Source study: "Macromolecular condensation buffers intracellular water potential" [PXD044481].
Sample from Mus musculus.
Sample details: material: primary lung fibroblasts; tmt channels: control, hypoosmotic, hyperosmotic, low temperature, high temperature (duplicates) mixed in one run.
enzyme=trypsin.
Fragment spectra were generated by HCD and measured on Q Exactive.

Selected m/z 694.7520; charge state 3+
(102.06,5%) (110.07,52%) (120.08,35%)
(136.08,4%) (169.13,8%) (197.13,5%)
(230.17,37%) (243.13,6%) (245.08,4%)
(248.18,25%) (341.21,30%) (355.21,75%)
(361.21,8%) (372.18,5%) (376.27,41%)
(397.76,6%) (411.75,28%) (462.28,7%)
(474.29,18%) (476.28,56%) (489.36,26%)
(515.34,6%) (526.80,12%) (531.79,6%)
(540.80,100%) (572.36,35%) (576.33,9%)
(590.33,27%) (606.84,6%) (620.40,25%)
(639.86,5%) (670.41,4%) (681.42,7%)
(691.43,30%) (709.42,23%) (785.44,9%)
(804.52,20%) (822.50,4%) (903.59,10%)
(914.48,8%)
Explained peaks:
376.27: y1
489.36: y2
620.40: y3
691.43: y4
804.52: y5
903.59: y6
515.34: b3
572.36: b4
709.42: b5
355.21: b5^2+
822.50: b6
411.75: b6^2+
476.28: b7^2+
540.80: b8^2+
590.33: b9^2+
639.86: b10^2+
531.79: b8-18^2+
681.42: a5
243.13: internal LE
372.18: internal LEE
102.06: immonium E
110.07: immonium H
230.17: cleaved tag
Peptide call: (+229.16)-ALTGHLEEVVLAMLK(+229.16)
How sure: confident
PTMs: a TMT 6/10/11-plex tag on the N-terminus and a TMT 6/10/11-plex tag on K15
Intensity explained: 76%
Bonds covered: 12 of 14
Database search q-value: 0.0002